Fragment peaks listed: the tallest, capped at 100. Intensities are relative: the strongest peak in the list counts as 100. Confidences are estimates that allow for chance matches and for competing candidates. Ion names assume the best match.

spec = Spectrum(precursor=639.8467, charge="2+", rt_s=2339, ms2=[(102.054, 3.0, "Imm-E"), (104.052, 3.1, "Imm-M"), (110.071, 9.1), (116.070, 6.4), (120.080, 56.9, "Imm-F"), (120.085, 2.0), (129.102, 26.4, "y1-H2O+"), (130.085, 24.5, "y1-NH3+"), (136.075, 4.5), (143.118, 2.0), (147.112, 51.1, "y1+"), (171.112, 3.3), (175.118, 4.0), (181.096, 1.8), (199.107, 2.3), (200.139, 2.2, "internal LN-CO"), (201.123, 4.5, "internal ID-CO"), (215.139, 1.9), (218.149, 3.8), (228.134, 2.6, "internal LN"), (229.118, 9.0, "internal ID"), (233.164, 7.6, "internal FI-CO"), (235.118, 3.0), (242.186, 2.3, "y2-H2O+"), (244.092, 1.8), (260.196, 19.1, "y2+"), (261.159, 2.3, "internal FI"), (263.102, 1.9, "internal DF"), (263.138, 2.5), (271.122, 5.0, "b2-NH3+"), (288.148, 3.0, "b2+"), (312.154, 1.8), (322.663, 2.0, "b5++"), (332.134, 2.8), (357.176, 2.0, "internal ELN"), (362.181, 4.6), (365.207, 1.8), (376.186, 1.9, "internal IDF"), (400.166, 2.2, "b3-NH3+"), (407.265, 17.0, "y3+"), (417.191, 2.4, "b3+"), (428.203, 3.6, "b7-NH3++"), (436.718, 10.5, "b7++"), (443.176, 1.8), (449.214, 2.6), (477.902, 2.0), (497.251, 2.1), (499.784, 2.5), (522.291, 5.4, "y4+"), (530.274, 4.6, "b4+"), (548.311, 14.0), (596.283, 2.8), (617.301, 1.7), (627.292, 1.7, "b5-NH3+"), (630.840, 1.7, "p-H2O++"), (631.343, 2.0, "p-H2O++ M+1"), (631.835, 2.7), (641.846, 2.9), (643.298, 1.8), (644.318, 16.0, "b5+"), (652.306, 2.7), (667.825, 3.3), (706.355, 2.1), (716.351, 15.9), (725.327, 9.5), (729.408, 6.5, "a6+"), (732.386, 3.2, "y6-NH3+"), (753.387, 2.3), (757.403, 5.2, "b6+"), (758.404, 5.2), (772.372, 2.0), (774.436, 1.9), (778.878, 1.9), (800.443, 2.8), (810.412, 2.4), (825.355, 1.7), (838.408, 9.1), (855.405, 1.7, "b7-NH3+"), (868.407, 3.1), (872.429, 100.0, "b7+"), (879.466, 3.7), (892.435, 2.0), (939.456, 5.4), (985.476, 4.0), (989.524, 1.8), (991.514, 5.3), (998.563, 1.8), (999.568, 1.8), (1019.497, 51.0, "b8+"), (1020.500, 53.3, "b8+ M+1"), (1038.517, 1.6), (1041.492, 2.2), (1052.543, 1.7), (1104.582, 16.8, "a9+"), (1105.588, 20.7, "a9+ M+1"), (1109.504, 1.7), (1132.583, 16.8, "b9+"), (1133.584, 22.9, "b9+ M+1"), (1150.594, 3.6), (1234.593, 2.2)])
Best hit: MRELNIDFIK
Estimated confidence: near certain, 99%
Formula: C57H95N15O16S | Calculated mass: 1277.6802 Da | Explained intensity: 75% | Bond coverage: 8 of 9 | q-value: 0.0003 | Precursor neutral mass: 1277.679 Da | Residues the ladder does not order: M1-R2

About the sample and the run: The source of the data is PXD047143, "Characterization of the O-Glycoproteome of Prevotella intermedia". Sample species: Prevotella intermedia ATCC 25611 = DSM 20706. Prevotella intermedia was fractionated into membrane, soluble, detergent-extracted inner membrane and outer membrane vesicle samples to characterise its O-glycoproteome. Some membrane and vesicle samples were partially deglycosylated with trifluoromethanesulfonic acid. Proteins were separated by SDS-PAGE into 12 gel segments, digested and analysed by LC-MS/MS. Digestion of the proteins employed trypsin. Instrument of acquisition: Orbitrap Fusion Lumos.